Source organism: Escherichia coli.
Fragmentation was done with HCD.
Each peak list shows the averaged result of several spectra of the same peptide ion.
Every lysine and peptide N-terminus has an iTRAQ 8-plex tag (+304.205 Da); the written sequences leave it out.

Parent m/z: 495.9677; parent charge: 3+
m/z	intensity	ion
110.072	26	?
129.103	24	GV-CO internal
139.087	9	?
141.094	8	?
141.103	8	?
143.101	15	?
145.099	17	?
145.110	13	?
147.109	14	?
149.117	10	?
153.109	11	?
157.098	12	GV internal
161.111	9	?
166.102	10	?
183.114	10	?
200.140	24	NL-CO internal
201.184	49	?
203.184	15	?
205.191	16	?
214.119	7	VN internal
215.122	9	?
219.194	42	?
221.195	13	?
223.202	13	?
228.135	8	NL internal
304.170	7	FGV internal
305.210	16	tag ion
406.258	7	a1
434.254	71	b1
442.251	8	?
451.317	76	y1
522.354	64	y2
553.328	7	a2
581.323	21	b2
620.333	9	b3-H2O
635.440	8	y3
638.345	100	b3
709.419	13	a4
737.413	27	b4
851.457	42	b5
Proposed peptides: {"EFGVNLAK": 0.99}
Elemental formula: C54[13C]14H112N16[15N]2O18 | Matched intensity: 62% | Protein match: Dihydrolipoyllysine-residue acetyltransferase component of pyruvate dehydrogenase complex (aceF, P06959) | Protein's organism: Escherichia coli | Residues the ladder does not order: none